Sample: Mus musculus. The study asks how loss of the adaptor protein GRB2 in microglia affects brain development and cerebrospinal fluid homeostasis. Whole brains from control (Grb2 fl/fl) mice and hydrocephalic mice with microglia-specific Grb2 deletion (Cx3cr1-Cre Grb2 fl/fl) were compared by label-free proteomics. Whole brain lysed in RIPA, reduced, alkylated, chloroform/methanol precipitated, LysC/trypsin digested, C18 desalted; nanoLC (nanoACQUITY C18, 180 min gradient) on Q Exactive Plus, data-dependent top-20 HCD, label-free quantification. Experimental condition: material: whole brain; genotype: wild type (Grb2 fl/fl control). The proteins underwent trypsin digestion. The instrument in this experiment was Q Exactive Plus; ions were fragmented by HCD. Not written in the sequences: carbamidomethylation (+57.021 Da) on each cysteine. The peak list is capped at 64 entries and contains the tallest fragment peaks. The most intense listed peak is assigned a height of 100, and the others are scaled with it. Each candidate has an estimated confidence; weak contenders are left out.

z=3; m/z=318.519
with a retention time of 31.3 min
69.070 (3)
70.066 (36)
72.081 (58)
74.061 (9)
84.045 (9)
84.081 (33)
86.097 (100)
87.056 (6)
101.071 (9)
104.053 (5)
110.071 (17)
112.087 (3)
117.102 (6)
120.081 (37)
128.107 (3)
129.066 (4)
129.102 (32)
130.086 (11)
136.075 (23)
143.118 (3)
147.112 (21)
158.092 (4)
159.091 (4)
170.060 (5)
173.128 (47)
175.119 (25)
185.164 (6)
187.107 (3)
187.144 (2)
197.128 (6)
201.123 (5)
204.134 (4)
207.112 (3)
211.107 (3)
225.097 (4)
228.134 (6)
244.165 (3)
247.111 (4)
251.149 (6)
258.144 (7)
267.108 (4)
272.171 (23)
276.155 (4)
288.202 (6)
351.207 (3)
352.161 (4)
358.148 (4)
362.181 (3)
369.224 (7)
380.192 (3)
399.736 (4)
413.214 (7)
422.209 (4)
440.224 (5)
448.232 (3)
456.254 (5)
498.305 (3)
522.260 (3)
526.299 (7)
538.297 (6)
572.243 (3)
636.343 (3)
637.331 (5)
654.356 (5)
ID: SLVQIHEK
Est. probability: 90%
Also possible: SIVQIHEK - 10%
I/L variants: identical fragment masses.
Formula: C42H72N12O13 | Monoisotopic mass: 952.5342 Da | Backbone bonds with an ion: 6 of 7 | Order taken from the database: S1-L2
Annotation for the leading candidate: 72.081 = immonium V, 74.061 = y1^2+, 84.045 = immonium E-H2O, 84.081 = immonium K-NH3, 86.097 = immonium L/I, 101.071 = immonium Q, 110.071 = immonium H, 129.102 = y1-H2O, 130.086 = y1-NH3, 147.112 = y1, 173.128 = a2, 201.123 = b2, 207.112 = y3^2+, 228.134 = int(VQ), 251.149 = int(IH), 258.144 = y2-H2O, 267.108 = int(HE), 276.155 = y2, 362.181 = int(IHE-H2O), 380.192 = int(IHE), 413.214 = y3, 526.299 = y4, 636.343 = y5-H2O, 637.331 = y5-NH3, 654.356 = y5